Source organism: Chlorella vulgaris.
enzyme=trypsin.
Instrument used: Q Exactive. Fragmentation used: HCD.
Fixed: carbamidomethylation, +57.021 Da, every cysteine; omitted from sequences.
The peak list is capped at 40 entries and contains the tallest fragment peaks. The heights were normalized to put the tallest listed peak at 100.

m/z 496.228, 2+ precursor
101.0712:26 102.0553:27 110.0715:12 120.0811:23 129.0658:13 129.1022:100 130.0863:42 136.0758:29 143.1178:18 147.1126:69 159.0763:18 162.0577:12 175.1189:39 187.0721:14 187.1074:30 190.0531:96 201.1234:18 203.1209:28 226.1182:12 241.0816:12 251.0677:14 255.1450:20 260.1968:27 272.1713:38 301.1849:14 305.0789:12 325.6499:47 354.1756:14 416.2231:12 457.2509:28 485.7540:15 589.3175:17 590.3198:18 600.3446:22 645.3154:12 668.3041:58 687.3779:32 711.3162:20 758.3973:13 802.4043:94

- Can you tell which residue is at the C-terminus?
  Arginine, symbol R.

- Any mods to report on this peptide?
  Yes, it has acetylation on the N-terminus and oxidation on M1.

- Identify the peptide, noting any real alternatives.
  (ac)-M(ox)DSSQLPR (confidence 99%)

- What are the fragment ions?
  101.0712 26 imm Q
102.0553 27 unknown
110.0715 12 unknown
120.0811 23 unknown
129.0658 13 unknown
129.1022 100 unknown
130.0863 42 unknown
136.0758 29 unknown
143.1178 18 unknown
147.1126 69 unknown
159.0763 18 unknown
162.0577 12 a1
175.1189 39 y1
187.0721 14 unknown
187.1074 30 unknown
190.0531 96 b1
201.1234 18 unknown
203.1209 28 unknown
226.1182 12 unknown
241.0816 12 b2-CH4SO
251.0677 14 unknown
255.1450 20 y2-NH3
260.1968 27 unknown
272.1713 38 y2
301.1849 14 unknown
305.0789 12 b2
325.6499 47 unknown
354.1756 14 unknown
416.2231 12 unknown
457.2509 28 unknown
485.7540 15 unknown
589.3175 17 unknown
590.3198 18 unknown
600.3446 22 y5
645.3154 12 unknown
668.3041 58 unknown
687.3779 32 y6
711.3162 20 unknown
758.3973 13 unknown
802.4043 94 y7

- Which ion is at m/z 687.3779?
  m/z 687.3779 is labelled y6, which refers to the last 6 residues (SSQLPR), charge 1+.

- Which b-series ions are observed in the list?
  b1 and b2.

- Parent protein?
  UBC core domain-containing protein (D9Q98_001829, A0A9D4TVH9), residues 1 to 8.